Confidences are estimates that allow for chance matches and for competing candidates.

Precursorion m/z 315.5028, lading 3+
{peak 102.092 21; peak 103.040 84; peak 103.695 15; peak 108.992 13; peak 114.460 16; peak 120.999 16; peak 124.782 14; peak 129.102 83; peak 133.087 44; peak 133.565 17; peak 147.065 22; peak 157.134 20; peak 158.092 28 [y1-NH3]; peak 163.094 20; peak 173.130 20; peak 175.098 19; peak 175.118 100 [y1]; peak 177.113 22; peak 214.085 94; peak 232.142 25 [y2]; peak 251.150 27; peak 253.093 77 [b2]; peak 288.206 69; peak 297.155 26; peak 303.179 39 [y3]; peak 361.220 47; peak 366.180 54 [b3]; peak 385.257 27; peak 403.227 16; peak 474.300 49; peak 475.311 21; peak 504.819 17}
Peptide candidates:
- DHLYIAGR (high, 99%)
PTMs: none
Molecular formula: C42H65N13O12
Precursor error: -1.1 ppm
Backbone bonds with an ion: 5 of 7
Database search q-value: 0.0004
Protein match: Long-chain-fatty-acid--AMP ligase FadD32 (fadD32, O53580)
Position in protein: 483-490
Precursor neutral mass: 943.487 Da
Residues the ladder does not order: D1-H2, Y4-I5

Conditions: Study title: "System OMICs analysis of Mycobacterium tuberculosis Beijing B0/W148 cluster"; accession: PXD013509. Derived from Mycobacterium tuberculosis. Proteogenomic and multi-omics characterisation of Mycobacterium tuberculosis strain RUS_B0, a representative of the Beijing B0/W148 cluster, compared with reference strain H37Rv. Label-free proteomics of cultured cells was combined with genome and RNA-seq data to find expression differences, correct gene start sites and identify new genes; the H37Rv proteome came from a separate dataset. Experimental condition: material: cells; medium: Middlebrook 7H9 with OADC; extract: whole-cell lysate, in-gel trypsin digest. The peptides result from digestion with trypsin. Measurements were performed with Q Exactive as the instrument.